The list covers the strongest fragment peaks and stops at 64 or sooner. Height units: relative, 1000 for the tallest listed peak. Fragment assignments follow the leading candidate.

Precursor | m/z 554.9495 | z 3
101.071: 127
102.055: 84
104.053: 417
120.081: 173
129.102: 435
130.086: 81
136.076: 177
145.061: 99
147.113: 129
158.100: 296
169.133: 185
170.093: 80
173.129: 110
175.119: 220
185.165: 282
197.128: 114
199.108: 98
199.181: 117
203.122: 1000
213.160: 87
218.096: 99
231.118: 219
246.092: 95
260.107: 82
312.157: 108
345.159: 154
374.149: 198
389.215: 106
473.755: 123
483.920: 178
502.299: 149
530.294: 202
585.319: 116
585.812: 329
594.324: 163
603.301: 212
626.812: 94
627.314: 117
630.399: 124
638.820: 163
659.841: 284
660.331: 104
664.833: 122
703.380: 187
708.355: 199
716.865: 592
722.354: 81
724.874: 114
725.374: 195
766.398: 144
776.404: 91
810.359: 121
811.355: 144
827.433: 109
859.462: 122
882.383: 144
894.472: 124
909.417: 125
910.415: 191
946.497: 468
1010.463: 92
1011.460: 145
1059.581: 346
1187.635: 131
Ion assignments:
- 175.119: y1
- 389.215: y3
- 502.299: y4
- 630.399: y5
- 859.462: y7
- 946.497: y8
- 473.755: y8++
- 1059.581: y9
- 530.294: y9++
- 1187.635: y10
- 594.324: y10++
- 659.841: y11++
- 716.865: y12++
- 766.398: y13++
- 231.118: b2
- 345.159: b3
- 585.319: y10-H2O++
- 585.812: y10-NH3++
- 708.355: y12-NH3++
- 203.122: a2
- 185.165: internal LV-CO
- 213.160: internal LV
- 218.096: internal NM-CO
- 246.092: internal NM
- 260.107: internal MQ
- 374.149: internal NMQ
- 101.071: immonium Q
- 104.053: immonium M
Peptide: MVNMQLSNDKLVDR 0.99
Chemical formula: C68H119N21O23S2
Theoretical neutral mass: 1661.8229 Da
Mass error: +2.3 ppm
Bonds covered: 11 of 13
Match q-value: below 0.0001
Protein's organism: Cellulophaga lytica
Order not shown by the fragments: N8-D9, V12-D13

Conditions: Species listed for the study: Cellulophaga lytica and Pseudosulfitobacter pseudonitzschiae. Conditions of this sample: material: cells from agar colonies; medium: RMAR agar (1.2% agar). The digest was prepared with trypsin. Note that the data were acquired on Orbitrap Exploris 480 with HCD fragmentation.